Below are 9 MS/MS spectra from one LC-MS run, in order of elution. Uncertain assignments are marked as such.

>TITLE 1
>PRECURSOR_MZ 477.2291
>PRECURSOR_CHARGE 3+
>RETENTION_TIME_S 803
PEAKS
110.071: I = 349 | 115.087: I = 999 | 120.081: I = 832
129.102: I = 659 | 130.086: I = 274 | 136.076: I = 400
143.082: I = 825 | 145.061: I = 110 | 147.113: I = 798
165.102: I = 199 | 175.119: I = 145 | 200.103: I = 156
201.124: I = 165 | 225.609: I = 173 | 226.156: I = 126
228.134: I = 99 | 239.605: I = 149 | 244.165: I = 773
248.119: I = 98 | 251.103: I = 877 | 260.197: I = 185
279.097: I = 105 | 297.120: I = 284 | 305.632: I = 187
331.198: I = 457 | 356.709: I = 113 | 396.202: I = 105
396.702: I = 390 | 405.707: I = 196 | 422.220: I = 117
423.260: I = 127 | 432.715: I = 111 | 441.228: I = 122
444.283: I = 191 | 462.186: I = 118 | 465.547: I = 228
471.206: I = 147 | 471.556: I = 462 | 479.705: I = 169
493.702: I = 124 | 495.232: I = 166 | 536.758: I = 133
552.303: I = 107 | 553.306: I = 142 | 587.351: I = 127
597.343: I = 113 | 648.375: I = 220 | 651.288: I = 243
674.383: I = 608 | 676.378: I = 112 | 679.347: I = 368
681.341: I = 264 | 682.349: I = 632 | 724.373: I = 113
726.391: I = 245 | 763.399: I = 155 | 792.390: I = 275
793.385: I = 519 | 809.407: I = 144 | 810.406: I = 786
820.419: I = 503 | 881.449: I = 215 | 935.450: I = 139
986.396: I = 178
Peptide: KNDHN[Deamidated]GDGFISPK
Est. probability: 0.99
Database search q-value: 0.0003 | Observed mass: 1428.665 Da
Marked peaks:
immonium F	120.081
y1	147.113
y2	244.165
y1-H2O	129.102
y8	820.419
parent-NH3+++	471.556
y3	331.198
immonium H	110.071
b5-NH3++	297.120
y1-NH3	130.086
y12++	651.288
y6	648.375
y4	444.283
b5++	305.632
b9	986.396
b4	495.232
y7	763.399
b4-NH3++	239.605
y9	935.450
y10++	536.758
y2-H2O	226.156
b9++	493.702
b4++	248.119

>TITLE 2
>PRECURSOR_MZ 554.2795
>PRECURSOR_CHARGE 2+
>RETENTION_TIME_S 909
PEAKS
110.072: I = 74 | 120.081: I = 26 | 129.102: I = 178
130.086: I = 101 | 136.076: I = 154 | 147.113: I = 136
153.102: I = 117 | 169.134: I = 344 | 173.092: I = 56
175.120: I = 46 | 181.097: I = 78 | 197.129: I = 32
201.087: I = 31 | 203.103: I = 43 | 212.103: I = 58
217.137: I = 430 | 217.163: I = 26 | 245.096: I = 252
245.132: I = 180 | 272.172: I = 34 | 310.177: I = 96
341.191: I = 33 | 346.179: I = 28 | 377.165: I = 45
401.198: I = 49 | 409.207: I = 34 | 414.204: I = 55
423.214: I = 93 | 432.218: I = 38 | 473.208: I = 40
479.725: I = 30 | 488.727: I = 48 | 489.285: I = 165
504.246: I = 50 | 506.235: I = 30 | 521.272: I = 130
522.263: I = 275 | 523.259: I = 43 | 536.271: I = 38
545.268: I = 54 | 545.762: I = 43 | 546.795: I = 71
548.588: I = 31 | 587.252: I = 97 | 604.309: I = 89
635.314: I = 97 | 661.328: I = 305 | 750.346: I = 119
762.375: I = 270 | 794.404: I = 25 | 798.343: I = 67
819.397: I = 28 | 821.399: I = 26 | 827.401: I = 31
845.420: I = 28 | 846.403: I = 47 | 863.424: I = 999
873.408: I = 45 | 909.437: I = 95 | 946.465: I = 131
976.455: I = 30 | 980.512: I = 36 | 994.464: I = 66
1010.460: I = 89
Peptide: LMTTGN[Deamidated]NTVR
Est. probability: 0.95
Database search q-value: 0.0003 | Observed mass: 1106.544 Da
Marked peaks:
y8	863.424
a2	217.137
y6	661.328
y7	762.375
b2	245.132
y4	489.285
y8-H2O++	423.214
y5	604.309
y9	994.464
parent-H2O++	545.268
b5	504.246
y9-H2O++	488.727
y8-NH3	846.403
y1	175.120
parent-NH3++	545.762
internal TT	203.103
y8++	432.218
y9-H2O	976.455
b3	346.179
y8-H2O	845.420

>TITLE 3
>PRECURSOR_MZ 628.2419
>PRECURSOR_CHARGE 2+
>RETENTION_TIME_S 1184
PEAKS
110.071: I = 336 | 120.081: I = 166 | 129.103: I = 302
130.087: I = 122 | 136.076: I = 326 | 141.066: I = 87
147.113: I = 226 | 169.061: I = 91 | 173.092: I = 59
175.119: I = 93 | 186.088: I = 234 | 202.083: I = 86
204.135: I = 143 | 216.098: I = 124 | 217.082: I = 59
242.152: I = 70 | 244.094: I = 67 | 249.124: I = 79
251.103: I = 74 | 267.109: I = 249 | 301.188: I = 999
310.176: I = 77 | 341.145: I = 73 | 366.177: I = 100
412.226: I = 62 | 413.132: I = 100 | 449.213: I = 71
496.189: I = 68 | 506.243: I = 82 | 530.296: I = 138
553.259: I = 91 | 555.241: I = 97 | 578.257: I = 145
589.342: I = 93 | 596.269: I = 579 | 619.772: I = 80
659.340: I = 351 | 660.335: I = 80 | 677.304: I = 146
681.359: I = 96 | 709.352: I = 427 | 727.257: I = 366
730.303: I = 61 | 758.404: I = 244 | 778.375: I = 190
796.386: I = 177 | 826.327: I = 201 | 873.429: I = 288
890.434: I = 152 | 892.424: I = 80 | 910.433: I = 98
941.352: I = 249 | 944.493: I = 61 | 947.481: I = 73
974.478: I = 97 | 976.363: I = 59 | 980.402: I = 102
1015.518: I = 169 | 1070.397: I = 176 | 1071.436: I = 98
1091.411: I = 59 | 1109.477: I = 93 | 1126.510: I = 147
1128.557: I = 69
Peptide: ANEDVCQDCMK
Est. probability: 0.99
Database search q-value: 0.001 | Observed mass: 1254.469 Da
Marked peaks:
y6	727.257
y1-H2O	129.103
y8	941.352
b2	186.088
y1	147.113
y7	826.327
y9	1070.397
y1-NH3	130.087
b4-NH3	413.132
b2-NH3	169.061
y4	496.189

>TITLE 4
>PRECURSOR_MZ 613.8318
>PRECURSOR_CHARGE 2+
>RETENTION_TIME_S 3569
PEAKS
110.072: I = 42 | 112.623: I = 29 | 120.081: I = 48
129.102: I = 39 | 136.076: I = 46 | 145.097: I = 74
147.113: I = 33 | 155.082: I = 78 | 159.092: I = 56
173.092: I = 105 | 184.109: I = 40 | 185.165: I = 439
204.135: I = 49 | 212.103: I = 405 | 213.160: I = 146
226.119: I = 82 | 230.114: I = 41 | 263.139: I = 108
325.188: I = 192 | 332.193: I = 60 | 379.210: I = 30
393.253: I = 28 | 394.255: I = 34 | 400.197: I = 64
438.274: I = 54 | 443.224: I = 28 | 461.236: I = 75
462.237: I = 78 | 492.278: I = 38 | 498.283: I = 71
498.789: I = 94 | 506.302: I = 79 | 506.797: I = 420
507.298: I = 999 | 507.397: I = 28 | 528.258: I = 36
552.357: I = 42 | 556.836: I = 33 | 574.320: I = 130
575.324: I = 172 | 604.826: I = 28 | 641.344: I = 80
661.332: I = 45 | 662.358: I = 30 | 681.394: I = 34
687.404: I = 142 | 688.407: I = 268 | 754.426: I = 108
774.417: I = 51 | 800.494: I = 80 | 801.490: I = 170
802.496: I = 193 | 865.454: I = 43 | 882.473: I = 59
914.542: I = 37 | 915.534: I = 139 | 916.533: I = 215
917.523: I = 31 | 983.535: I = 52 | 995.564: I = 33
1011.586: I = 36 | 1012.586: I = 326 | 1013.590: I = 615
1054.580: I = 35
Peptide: ATATQLLQHPF
Est. probability: 0.90
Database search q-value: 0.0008 | Observed mass: 1225.649 Da
Marked peaks:
y2	263.139
y6	754.426
b2	173.092
b3-H2O	226.119
y5	641.344
b2-H2O	155.082
a2	145.097
y3	400.197
y7	882.473
y8	983.535
immonium F	120.081
y7-NH3	865.454
immonium H	110.072
y8++	492.278
y4	528.258
y9	1054.580
b7-H2O	681.394
parent-H2O++	604.826

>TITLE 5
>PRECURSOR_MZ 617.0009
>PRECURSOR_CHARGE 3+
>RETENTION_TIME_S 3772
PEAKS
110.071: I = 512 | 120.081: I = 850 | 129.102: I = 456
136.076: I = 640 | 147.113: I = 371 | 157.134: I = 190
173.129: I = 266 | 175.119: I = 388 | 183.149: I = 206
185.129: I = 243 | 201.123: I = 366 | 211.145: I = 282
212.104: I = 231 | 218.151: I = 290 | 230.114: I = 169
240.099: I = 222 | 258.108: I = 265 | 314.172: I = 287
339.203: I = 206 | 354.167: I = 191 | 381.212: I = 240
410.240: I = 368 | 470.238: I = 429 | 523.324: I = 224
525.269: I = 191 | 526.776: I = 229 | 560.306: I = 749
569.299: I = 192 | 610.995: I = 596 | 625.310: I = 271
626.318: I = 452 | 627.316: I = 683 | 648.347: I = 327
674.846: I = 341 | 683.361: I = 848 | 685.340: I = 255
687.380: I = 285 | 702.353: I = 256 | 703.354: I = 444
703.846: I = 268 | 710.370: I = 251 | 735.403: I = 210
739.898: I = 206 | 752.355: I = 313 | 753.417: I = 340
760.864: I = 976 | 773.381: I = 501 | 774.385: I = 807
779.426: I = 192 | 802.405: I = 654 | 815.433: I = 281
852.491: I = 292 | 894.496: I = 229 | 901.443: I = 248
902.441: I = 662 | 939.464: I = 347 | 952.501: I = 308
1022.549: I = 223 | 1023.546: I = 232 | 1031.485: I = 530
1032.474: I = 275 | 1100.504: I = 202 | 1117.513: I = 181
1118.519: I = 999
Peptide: QELILAEIHN[Deamidated]GVEQVR
Est. probability: 0.99
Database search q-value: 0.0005 | Observed mass: 1847.981 Da
Marked peaks:
y12++	683.361
y7	802.405
parent-H2O+++	610.995
immonium H	110.071
y8++	470.238
y1	175.119
y8	939.464
y12-NH3++	674.846
internal LAE	314.172
y6	687.380
b2	258.108
y9++	526.776
b2-H2O	240.099
y13++	739.898
b7-H2O	779.426
b3-NH3	354.167
a2	230.114

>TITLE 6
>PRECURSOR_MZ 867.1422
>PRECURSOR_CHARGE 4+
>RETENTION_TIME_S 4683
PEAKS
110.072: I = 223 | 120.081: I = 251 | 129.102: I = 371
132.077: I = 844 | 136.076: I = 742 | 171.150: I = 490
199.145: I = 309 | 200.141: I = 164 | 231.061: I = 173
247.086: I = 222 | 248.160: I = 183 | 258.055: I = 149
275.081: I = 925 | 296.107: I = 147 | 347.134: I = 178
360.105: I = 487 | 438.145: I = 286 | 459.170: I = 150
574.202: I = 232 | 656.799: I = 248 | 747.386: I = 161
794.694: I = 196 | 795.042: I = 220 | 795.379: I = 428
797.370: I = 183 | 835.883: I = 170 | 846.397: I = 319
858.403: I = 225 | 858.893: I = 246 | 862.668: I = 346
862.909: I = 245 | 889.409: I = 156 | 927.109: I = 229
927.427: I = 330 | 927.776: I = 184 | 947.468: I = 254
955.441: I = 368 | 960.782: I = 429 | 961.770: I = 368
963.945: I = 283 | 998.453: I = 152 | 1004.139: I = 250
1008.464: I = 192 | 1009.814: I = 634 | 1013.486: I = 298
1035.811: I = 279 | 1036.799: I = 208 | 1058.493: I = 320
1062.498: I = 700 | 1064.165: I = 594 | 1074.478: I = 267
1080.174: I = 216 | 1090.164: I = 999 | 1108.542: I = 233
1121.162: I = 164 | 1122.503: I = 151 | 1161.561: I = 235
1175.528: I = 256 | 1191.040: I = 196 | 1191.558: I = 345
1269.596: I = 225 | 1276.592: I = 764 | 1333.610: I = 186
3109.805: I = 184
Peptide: NC[Carbamidomethyl]YFTLEGVHEVFQEEGLHTSAYNFDETK via the M+1 peak
Est. probability: 0.99
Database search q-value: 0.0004 | Observed mass: 3464.540 Da (M+1 peak)
Marked peaks:
b2	275.081
immonium Y	136.076
y26+++	1009.814
y27+++	1064.165
y25+++	960.782
y1-H2O	129.102
b15++	927.427
y22+++	846.397
b3	438.145
y9	1074.478
y10	1175.528
immonium F	120.081
y11++	656.799
y24+++	927.109
immonium H	110.072
a2	247.086
y20++	1191.040
y17++	1008.464
y23++	1333.610
y2	248.160
y14-H2O++	797.370
y23+++	889.409
y19++	1122.503
b2-NH3	258.055

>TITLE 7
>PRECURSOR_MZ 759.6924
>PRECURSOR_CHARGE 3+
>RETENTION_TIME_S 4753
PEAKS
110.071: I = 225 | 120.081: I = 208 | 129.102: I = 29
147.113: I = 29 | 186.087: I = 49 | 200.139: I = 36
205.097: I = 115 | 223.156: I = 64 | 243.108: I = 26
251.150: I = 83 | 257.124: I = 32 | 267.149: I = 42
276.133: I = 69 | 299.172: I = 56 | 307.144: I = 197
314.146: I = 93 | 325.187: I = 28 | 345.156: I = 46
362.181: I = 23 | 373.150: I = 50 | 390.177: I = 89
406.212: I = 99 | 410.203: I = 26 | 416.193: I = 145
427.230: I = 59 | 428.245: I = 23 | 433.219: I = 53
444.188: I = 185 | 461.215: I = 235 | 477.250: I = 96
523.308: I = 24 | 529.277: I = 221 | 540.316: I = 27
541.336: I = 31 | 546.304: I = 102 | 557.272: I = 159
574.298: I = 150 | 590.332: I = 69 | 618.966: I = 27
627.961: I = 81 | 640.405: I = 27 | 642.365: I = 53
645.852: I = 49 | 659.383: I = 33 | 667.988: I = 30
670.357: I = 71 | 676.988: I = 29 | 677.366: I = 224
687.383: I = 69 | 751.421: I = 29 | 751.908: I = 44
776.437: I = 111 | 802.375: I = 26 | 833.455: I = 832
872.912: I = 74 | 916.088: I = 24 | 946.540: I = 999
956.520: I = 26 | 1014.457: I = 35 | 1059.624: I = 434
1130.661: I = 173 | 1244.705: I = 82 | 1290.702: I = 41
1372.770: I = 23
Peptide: unknown
Observed mass: 2276.055 Da

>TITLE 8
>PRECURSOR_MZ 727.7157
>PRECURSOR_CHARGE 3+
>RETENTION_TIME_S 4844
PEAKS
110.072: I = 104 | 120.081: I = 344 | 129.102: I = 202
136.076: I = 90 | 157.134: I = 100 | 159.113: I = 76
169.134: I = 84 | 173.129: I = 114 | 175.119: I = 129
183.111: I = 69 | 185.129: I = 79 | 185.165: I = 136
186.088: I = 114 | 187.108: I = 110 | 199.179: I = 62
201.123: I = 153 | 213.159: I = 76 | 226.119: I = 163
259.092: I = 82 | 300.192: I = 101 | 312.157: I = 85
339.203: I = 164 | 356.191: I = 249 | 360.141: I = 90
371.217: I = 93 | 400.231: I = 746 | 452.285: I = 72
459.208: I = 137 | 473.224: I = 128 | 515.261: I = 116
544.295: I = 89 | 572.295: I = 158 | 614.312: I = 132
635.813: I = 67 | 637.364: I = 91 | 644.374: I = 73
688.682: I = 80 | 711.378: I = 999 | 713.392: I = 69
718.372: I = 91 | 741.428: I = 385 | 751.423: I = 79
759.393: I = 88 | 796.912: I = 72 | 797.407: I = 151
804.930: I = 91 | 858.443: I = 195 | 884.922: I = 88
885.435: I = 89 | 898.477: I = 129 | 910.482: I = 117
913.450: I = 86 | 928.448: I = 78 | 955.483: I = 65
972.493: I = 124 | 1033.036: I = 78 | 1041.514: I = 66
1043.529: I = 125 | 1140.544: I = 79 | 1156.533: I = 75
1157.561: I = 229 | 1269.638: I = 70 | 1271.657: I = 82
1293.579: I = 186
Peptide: SVLLLAYKPMEGN[Deamidated]FEEIAR
Est. probability: 0.40
Other contenders: something else (0.60)
Observed mass: 2180.125 Da
Marked peaks:
immonium F	120.081
y11	1293.579
y1	175.119
b2	187.108
b3	300.192
immonium Y	136.076
a2	159.113

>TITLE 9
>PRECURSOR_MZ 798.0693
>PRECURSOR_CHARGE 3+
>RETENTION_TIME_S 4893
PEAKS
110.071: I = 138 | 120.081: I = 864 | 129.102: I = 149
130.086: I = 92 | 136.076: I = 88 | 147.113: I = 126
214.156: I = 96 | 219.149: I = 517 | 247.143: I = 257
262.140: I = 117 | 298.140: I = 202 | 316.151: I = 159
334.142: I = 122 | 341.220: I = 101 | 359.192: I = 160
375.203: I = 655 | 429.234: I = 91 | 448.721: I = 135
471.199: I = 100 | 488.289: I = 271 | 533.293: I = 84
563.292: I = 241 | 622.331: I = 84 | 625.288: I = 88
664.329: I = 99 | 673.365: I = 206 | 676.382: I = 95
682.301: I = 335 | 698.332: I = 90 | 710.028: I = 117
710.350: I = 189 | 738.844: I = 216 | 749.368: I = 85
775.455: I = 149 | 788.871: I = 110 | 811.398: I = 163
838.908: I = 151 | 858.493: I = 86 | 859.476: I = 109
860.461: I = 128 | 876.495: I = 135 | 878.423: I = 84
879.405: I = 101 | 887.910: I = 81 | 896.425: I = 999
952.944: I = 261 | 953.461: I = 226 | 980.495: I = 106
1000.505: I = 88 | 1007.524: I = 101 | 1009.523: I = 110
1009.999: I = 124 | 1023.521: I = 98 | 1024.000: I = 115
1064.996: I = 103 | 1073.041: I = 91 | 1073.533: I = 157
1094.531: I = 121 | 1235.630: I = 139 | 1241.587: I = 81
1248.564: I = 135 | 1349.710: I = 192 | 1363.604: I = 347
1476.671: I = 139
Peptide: AALPSHVVTMLDNFPTNLHPMS
Est. probability: 0.90
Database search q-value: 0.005 | Observed mass: 2391.186 Da
Marked peaks:
y8	896.425
immonium F	120.081
internal PTNLH	563.292
b13	1349.710
b8	775.455
b12	1235.630
immonium H	110.071
b9	876.495
y8++	448.721
y3	334.142
b10	1007.524
y8-NH3	879.405
y4	471.199
b7	676.382
y6	698.332
b9-H2O	858.493
y8-H2O	878.423

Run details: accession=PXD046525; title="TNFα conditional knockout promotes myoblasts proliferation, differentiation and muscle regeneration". Taxon: Mus musculus. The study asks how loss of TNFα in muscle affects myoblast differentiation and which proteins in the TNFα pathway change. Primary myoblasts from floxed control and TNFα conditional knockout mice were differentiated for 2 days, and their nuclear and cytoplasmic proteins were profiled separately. Recorded for this sample: material: primary myoblasts; genotype: floxed control (Tnf flox); time: 2 days differentiation; extract: cytoplasmic protein fraction. Digest: trypsin. Instrument and fragmentation method: Orbitrap Exploris 480, HCD.